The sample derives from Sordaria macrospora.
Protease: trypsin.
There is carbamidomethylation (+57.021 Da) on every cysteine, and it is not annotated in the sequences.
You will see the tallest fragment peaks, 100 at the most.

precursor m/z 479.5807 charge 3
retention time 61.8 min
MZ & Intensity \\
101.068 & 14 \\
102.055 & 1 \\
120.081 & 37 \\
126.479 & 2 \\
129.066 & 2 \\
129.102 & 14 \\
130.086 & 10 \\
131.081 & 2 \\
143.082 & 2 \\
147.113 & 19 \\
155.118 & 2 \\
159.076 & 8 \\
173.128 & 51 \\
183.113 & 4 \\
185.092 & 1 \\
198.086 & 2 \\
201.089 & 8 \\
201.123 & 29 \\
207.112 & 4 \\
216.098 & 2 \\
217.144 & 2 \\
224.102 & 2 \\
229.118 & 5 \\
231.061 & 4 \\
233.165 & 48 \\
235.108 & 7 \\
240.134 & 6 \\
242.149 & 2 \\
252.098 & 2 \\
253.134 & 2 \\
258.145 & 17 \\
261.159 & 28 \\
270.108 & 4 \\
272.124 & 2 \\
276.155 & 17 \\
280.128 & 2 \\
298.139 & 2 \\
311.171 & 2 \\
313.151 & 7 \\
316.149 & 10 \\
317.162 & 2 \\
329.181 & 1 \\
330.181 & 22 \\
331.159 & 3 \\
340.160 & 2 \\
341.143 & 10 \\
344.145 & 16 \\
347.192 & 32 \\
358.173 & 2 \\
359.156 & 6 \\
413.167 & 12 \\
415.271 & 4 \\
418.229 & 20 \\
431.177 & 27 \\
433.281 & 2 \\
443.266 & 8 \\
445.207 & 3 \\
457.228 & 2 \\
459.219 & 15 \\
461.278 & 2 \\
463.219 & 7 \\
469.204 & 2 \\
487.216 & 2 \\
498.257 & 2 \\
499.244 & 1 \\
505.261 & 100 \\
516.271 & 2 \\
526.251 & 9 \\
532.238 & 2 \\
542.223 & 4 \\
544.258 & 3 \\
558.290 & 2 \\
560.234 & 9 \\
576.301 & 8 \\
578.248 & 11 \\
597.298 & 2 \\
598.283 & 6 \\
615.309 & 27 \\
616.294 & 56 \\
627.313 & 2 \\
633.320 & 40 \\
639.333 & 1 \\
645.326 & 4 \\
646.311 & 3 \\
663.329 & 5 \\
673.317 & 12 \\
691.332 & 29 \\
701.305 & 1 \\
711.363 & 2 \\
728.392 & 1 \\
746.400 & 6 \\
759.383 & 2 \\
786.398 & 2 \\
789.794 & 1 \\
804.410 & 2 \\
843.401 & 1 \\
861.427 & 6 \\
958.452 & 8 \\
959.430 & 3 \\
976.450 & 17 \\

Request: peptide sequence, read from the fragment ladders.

A precursor at m/z 479.5807 with charge 3+ means a neutral mass of 1435.720 Da.

Reading the y ions from the C-terminus, with water plus a proton (19.018) as the start:
y1 147.113: +128.095 = K
y2 276.155: +129.042 = E
y3 347.192: +71.037 = A
y4 418.229: +71.037 = A
y5 505.261: +87.032 = S
y6 633.320: +128.059 = Q
y7 746.400: +113.080 = L/I
y8 861.427: +115.027 = D
y9 976.450: +115.023 = D
Mass difference, last y ion to MH+: 460.28 = a gap, left open

b ions read from the N-terminal end; the starting point is a proton (1.007):
b2 261.159: +260.152 = a gap, perhaps F + L/I
b4 461.278: +200.119 = a gap, perhaps L/I + S, or T + V
b5 576.301: +115.023 = D
b6 691.332: +115.031 = D
b7 804.410: +113.078 = L/I

These singly charged ions give only part of the sequence: <260.152><200.119>DDLQSAAEK. I and L are not distinguished.

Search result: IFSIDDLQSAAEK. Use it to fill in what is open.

- IF: calculated 260.152, observed 260.152
- SI: calculated 200.116, observed 200.119
Its calculated mass is 1435.719 Da, and the precursor gives 1435.720.

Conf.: high, 99%
Identified fragments: y1 (147.113), y2 (276.155), y3 (347.192), y4 (418.229), y5 (505.261), y5++ (253.134), y6 (633.320), y6++ (317.162), y7 (746.400), y8 (861.427), y9 (976.450), b2 (261.159), b4 (461.278), b5 (576.301), b6 (691.332), b7 (804.410), y1-H2O (129.102), y1-NH3 (130.086), y2-H2O (258.145), y3-H2O (329.181), y6-H2O (615.309), y6-NH3 (616.294), y7-H2O (728.392), y9-H2O (958.452), y9-NH3 (959.430), b3-H2O (330.181), b4-H2O (443.266), b5-H2O (558.290), b6-H2O (673.317), b7-H2O (786.398), a2 (233.165), a4 (433.281), a6 (663.329), internal SA-CO (131.081), internal AA (143.082), internal SA (159.076), internal SI-CO (173.128), internal SI-H2O (183.113), internal QS-H2O (198.086), internal AE (201.089), internal SI (201.123), internal FS-CO (207.112), internal QS (216.098), internal ID (229.118), internal DD (231.061), internal FS (235.108), internal LQ (242.149), internal AAE (272.124), internal SID-H2O (298.139), internal SID (316.149), internal IDD (344.145), internal QSAA (358.173), internal SAAE (359.156), internal SIDD (431.177), internal IDDL (457.228), internal FSID (463.219), immonium E (102.055), immonium F (120.081)